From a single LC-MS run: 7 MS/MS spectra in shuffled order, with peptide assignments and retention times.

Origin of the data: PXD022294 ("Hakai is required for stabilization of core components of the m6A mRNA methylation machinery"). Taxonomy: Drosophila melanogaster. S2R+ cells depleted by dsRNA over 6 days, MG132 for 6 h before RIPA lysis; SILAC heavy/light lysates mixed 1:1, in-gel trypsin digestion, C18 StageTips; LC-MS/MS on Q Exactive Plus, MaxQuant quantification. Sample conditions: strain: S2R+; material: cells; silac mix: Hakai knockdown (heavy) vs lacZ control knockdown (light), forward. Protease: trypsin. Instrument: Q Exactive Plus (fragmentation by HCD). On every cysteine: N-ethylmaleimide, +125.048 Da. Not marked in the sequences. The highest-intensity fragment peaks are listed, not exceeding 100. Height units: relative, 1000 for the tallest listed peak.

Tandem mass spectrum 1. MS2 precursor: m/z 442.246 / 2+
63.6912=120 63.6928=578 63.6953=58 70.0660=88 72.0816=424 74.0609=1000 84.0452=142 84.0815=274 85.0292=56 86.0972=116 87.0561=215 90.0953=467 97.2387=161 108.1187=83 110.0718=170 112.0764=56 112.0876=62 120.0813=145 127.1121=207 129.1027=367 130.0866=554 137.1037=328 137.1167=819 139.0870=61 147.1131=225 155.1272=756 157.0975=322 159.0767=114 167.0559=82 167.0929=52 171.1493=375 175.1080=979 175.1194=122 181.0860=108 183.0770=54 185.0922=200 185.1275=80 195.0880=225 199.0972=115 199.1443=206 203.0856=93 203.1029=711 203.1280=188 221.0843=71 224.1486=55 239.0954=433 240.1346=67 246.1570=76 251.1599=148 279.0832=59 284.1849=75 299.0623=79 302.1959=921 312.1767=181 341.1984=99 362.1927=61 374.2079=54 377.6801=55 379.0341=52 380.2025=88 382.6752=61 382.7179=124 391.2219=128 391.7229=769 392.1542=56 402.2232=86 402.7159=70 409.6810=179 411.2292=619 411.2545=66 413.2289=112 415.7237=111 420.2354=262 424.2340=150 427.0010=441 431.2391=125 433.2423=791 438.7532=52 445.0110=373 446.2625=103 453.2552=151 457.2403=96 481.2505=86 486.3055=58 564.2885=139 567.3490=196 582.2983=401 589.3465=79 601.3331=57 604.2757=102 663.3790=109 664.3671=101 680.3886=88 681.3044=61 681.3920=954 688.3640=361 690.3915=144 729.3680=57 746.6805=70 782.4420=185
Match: TTNK(+8)EFK(+8) (99%)
Peak annotations:
- 74.0609: a1
- 84.0452: immonium E-H2O
- 87.0561: immonium N
- 120.0813: immonium F
- 137.1167: y1-H2O
- 155.1272: y1
- 175.1080: a2
- 185.0922: b2-H2O
- 203.1029: b2
- 251.1599: int NK(+8)
- 284.1849: y2-H2O
- 302.1959: y2
- 341.1984: y5²⁺
- 362.1927: int NK(+8)E-H2O
- 380.2025: int NK(+8)E
- 382.7179: y6-H2O²⁺
- 391.7229: y6²⁺
- 413.2289: y3-H2O
- 431.2391: y3
- 433.2423: precursor-H2O²⁺
- 453.2552: b4
- 481.2505: int TNK(+8)E
- 564.2885: b5-H2O
- 567.3490: y4
- 582.2983: b5
- 663.3790: y5-H2O
- 664.3671: y5-NH3
- 681.3920: y5
- 729.3680: b6
- 782.4420: y6
RT: 7.4 min

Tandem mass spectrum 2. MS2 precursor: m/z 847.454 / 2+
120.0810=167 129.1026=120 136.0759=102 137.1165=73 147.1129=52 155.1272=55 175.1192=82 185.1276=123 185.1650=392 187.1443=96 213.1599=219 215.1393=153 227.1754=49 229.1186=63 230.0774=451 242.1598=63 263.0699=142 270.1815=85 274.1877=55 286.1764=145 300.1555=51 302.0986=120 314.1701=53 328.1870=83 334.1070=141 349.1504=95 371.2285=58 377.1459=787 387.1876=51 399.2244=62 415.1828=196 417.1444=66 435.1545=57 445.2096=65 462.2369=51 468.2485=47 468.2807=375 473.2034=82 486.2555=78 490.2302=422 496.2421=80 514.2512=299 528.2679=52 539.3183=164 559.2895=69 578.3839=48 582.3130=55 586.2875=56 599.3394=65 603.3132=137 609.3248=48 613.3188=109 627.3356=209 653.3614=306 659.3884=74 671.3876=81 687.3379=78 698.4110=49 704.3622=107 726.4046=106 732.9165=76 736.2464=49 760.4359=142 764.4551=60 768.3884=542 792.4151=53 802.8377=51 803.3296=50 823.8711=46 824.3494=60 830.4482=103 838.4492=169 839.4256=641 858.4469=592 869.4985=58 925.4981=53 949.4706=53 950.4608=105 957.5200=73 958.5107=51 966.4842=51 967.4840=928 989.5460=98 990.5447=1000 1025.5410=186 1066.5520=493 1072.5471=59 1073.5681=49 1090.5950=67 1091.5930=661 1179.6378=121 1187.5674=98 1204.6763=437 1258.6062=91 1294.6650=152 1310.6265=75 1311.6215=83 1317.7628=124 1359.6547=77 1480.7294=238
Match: DNFLLTPEGEK(+8)LSSK(+8) (99%)
Peak annotations:
- 120.0810: immonium F
- 137.1165: y1-H2O
- 155.1272: y1
- 230.0774: b2
- 242.1598: y2
- 349.1504: a3
- 377.1459: b3
- 462.2369: a4
- 473.2034: b4-NH3
- 490.2302: b4
- 578.3839: y5
- 586.2875: b5-NH3
- 603.3132: b5
- 659.3884: y12²⁺
- 687.3379: b6-NH3
- 704.3622: b6
- 732.9165: y13²⁺
- 764.4551: y7
- 838.4492: precursor-H2O²⁺
- 990.5447: y9
- 1091.5930: y10
- 1204.6763: y11
- 1317.7628: y12
RT: 85.3 min

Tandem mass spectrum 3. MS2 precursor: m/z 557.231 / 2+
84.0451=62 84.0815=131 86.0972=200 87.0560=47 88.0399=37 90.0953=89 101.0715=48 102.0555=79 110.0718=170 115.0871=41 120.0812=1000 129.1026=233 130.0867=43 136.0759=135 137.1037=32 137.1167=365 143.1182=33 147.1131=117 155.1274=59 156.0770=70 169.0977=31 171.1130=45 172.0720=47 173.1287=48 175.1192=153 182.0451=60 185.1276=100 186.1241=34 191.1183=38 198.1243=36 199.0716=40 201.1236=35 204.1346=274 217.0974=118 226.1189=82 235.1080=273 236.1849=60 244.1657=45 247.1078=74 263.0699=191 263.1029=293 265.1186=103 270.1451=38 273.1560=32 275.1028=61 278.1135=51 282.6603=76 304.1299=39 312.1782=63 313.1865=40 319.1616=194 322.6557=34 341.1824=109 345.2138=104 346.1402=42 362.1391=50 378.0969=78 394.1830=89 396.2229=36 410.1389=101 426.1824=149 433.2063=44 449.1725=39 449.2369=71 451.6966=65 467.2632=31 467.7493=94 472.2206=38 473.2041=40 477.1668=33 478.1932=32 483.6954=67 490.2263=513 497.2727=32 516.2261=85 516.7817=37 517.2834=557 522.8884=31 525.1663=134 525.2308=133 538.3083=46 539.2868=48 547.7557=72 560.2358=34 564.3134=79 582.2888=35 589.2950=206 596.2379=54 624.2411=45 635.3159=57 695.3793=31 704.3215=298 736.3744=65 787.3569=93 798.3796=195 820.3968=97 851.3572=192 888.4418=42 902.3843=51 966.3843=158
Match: FDM(ox)DVGNN(deam)GK (99%)
Peak annotations:
- 84.0815: immonium K-NH3
- 87.0560: immonium N
- 88.0399: immonium D
- 120.0812: immonium F
- 129.1026: y1-H2O
- 130.0867: y1-NH3
- 147.1131: y1
- 186.1241: y2-H2O
- 204.1346: y2
- 235.1080: a2
- 263.1029: b2
- 319.1616: y3
- 346.1402: b3-CH4SO
- 362.1391: int M(ox)DV
- 378.0969: int DM(ox)D
- 394.1830: y8-CH4SO²⁺
- 410.1389: b3
- 426.1824: y8²⁺
- 433.2063: y4
- 451.6966: y9-CH4SO²⁺
- 473.2041: y5-NH3
- 477.1668: int DM(ox)DV
- 483.6954: y9²⁺
- 490.2263: y5
- 525.1663: b4
- 525.2308: precursor-CH4SO²⁺
- 560.2358: b5-CH4SO
- 589.2950: y6
- 704.3215: y7
- 787.3569: y8-CH4SO
- 851.3572: y8
- 902.3843: y9-CH4SO
- 966.3843: y9
RT: 27.0 min

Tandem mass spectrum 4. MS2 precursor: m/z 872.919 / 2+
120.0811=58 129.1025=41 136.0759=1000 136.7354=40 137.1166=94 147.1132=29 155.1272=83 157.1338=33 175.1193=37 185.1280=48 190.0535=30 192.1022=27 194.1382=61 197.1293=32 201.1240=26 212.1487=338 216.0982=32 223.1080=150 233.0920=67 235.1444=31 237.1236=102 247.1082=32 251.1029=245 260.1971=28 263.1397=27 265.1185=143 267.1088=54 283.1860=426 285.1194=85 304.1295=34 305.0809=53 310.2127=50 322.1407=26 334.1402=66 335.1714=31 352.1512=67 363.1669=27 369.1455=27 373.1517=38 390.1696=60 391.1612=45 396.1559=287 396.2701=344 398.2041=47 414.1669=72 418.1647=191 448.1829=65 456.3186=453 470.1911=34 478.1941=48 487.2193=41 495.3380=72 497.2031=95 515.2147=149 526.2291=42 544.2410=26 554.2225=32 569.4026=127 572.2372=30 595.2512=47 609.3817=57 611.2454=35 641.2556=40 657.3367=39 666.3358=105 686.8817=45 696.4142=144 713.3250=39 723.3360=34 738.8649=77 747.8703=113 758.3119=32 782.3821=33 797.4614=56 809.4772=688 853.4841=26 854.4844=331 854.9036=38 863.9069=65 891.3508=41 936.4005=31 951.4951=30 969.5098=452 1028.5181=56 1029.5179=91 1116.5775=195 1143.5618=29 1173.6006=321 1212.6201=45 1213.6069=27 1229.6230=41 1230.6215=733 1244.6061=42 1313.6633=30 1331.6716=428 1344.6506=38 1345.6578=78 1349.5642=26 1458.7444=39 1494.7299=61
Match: YSYTGGFDGTSNVLAGK(+8) (99%)
Peak annotations:
- 120.0811: immonium F
- 136.0759: immonium Y
- 137.1166: y1-H2O
- 155.1272: y1
- 157.1338: int LA-CO
- 185.1280: int LA
- 194.1382: y2-H2O
- 212.1487: y2
- 216.0982: int TGG
- 223.1080: a2
- 233.0920: b2-H2O
- 237.1236: int YT-CO
- 247.1082: int YT-H2O
- 251.1029: b2
- 265.1185: int YT
- 283.1860: y3
- 304.1295: int YTG-H2O
- 322.1407: int YTG
- 334.1402: int SYT-H2O
- 352.1512: int SYT
- 363.1669: int TGGF
- 396.1559: b3-H2O
- 396.2701: y4
- 414.1669: b3
- 487.2193: a4
- 495.3380: y5
- 497.2031: b4-H2O
- 515.2147: b4
- 544.2410: a5
- 554.2225: b5-H2O
- 572.2372: b5
- 609.3817: y6
- 611.2454: b6-H2O
- 657.3367: y14-H2O²⁺
- 666.3358: y14²⁺
- 696.4142: y7
- 738.8649: y15-H2O²⁺
- 747.8703: y15²⁺
- 758.3119: b7-H2O
- 782.3821: y16-H2O²⁺
- 797.4614: y8
- 854.4844: y9
- 863.9069: precursor-H2O²⁺
- 891.3508: b8
- 951.4951: y10-H2O
- 969.5098: y10
- 1116.5775: y11
- 1173.6006: y12
- 1212.6201: y13-H2O
- 1230.6215: y13
- 1313.6633: y14-H2O
- 1331.6716: y14
- 1349.5642: b13
- 1494.7299: y15
RT: 92.6 min

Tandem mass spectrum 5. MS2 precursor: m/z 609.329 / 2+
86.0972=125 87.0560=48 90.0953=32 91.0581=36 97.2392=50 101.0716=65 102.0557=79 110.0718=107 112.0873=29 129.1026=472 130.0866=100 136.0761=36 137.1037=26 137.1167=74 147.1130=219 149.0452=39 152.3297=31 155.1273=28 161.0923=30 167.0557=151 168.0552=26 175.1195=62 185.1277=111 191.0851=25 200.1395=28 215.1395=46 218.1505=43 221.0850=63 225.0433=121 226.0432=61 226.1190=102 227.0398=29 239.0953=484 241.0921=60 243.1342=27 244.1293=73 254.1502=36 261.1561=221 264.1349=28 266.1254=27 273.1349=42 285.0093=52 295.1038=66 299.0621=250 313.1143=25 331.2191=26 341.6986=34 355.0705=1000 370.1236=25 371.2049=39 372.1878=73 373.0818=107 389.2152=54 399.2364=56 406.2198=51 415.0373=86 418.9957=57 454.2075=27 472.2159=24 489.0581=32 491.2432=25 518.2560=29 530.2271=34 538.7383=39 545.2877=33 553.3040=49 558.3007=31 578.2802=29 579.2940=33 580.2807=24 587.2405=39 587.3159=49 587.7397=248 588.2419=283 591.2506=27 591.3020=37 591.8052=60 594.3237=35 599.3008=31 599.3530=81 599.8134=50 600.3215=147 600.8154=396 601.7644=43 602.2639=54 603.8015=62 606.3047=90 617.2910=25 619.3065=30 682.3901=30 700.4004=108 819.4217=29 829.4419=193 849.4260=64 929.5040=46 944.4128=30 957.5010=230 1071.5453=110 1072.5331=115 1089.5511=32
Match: RIESLTQ(deam)QNK (99%)
Peak annotations:
- 86.0972: immonium L/I
- 87.0560: immonium N
- 101.0716: immonium Q
- 102.0557: immonium E
- 112.0873: immonium R-NH3
- 129.1026: y1-H2O
- 130.0866: y1-NH3
- 147.1130: y1
- 244.1293: y2-NH3
- 261.1561: y2
- 341.6986: b6-H2O²⁺
- 371.2049: y3-H2O
- 372.1878: y3-NH3
- 389.2152: y3
- 399.2364: b3
- 406.2198: b7-H2O²⁺
- 518.2560: y4
- 599.3530: b5
- 600.3215: precursor-H2O²⁺
- 600.8154: precursor-NH3²⁺
- 619.3065: y5
- 682.3901: b6-H2O
- 700.4004: b6
- 819.4217: y7
- 829.4419: b7
- 929.5040: a8
- 957.5010: b8
- 1071.5453: b9
RT: 22.1 min

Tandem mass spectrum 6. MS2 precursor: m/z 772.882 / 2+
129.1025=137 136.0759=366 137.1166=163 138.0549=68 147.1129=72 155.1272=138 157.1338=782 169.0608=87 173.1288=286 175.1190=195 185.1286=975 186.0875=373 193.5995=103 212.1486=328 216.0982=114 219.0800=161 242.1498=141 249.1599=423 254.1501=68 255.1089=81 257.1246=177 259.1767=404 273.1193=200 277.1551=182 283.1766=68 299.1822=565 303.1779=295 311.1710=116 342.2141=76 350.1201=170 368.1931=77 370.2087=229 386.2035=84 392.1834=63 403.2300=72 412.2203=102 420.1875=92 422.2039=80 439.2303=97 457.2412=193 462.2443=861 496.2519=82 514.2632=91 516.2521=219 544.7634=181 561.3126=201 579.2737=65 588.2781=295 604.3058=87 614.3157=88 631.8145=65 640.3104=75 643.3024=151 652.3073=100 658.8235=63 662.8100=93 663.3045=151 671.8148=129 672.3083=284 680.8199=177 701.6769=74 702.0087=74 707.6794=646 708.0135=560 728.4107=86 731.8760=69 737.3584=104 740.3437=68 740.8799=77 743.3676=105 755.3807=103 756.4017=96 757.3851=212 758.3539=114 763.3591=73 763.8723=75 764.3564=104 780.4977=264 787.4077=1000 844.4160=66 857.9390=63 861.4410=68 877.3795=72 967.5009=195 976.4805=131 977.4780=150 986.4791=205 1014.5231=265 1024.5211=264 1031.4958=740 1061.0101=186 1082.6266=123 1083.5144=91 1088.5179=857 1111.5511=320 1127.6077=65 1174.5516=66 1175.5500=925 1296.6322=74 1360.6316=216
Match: ALGQSGPM(ox)PEVYSGK(+8) (99%)
Peak annotations:
- 136.0759: immonium Y
- 137.1166: y1-H2O
- 155.1272: y1
- 157.1338: a2
- 185.1286: b2
- 186.0875: int GQ
- 212.1486: y2
- 216.0982: int QS
- 242.1498: b3
- 255.1089: int GQS-H2O
- 273.1193: int GQS
- 299.1822: y3
- 342.2141: a4
- 370.2087: b4
- 386.2035: int LGQS
- 392.1834: int EVY
- 439.2303: b5-H2O
- 457.2412: b5
- 462.2443: y4
- 496.2519: b6-H2O
- 514.2632: b6
- 516.2521: y9²⁺
- 544.7634: y10²⁺
- 561.3126: y5
- 579.2737: y11-H2O²⁺
- 588.2781: y11²⁺
- 643.3024: y12-H2O²⁺
- 652.3073: y12²⁺
- 671.8148: y13-H2O²⁺
- 672.3083: y13-NH3²⁺
- 680.8199: y13²⁺
- 737.3584: y14²⁺
- 740.3437: b8-H2O
- 740.8799: precursor-CH4SO²⁺
- 758.3539: b8
- 763.8723: precursor-H2O²⁺
- 787.4077: y7
- 967.5009: y9-CH4SO
- 1024.5211: y10-CH4SO
- 1031.4958: y9
- 1083.5144: b11
- 1088.5179: y10
- 1111.5511: y11-CH4SO
- 1175.5500: y11
- 1296.6322: y13-CH4SO
- 1360.6316: y13
RT: 53.5 min

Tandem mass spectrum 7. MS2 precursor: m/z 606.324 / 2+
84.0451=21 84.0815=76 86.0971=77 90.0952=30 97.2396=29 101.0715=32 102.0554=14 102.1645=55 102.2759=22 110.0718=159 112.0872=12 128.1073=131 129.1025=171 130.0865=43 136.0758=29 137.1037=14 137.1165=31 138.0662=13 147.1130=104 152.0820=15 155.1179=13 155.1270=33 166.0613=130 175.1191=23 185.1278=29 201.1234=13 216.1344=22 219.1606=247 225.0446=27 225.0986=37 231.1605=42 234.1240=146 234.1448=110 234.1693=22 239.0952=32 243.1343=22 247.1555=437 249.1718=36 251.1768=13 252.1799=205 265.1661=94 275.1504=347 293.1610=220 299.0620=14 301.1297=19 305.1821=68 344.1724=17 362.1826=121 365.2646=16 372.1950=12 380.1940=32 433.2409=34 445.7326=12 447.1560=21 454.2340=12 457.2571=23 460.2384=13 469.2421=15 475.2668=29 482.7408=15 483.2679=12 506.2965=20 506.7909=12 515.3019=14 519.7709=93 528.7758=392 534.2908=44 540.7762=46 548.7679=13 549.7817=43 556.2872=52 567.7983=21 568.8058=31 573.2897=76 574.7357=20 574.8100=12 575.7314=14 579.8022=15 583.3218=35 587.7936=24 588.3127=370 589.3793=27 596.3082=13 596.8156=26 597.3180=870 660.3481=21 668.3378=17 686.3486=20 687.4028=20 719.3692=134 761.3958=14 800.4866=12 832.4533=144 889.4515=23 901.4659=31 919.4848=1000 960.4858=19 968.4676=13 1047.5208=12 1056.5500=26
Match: (ac)-IHSINATQASK (85%); alternatively another sequence or form (15%)
Peak annotations:
- 84.0451: immonium Q-NH3
- 84.0815: immonium K-NH3
- 86.0971: immonium L/I
- 101.0715: immonium Q
- 110.0718: immonium H
- 128.1073: a1
- 129.1025: y1-H2O
- 130.0865: y1-NH3
- 147.1130: y1
- 201.1234: int SI
- 216.1344: y2-H2O
- 225.0986: int HS
- 234.1448: y2
- 265.1661: a2
- 275.1504: b2-H2O
- 293.1610: b2
- 305.1821: y3
- 362.1826: b3-H2O
- 380.1940: b3
- 433.2409: y4
- 454.2340: b8²⁺
- 475.2668: b4-H2O
- 519.7709: y10-H2O²⁺
- 528.7758: y10²⁺
- 534.2908: y5
- 597.3180: precursor-H2O²⁺
- 660.3481: b6-H2O
- 719.3692: y7
- 761.3958: b7-H2O
- 832.4533: y8
- 889.4515: b8-H2O
- 901.4659: y9-H2O
- 919.4848: y9
- 960.4858: b9-H2O
- 1047.5208: b10-H2O
- 1056.5500: y10
RT: 32.4 min